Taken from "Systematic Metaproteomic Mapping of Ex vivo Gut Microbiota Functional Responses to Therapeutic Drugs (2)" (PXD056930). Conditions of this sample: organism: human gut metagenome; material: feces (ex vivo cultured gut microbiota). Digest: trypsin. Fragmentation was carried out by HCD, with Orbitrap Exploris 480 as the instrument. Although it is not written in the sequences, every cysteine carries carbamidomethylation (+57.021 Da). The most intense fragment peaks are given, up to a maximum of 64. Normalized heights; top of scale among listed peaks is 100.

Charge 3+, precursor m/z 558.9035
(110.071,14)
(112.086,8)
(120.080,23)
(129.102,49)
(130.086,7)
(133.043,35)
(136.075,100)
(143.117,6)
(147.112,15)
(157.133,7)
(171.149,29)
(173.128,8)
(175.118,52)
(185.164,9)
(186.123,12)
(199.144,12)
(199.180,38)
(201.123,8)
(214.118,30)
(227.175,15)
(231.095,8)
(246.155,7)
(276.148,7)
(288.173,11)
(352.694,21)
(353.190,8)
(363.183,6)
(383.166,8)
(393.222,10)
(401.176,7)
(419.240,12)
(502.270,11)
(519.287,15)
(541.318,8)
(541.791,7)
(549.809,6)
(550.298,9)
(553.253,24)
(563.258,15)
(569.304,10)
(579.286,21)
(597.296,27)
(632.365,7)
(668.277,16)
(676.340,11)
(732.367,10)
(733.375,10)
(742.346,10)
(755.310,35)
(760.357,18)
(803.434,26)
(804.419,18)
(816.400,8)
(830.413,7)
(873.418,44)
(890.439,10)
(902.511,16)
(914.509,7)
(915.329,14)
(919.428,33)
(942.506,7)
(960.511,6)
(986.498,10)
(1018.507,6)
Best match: EDRPVYCSDCFAR
Match confidence: near certain, 99%
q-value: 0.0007
Stretches of unproven order: E1-R3, P4-V5
Peak assignments: 175.12 y1, 246.16 y2, 393.22 y3, 553.25 y4, 668.28 y5, 755.31 y6, 401.18 b3, 597.30 b5, 760.36 b6, 383.17 b3-H2O, 579.29 b5-H2O, 742.35 b6-H2O, 569.30 a5, 732.37 a6, 112.09 imm(R-NH3), 120.08 imm(F), 133.04 imm(C(cam)), 136.08 imm(Y)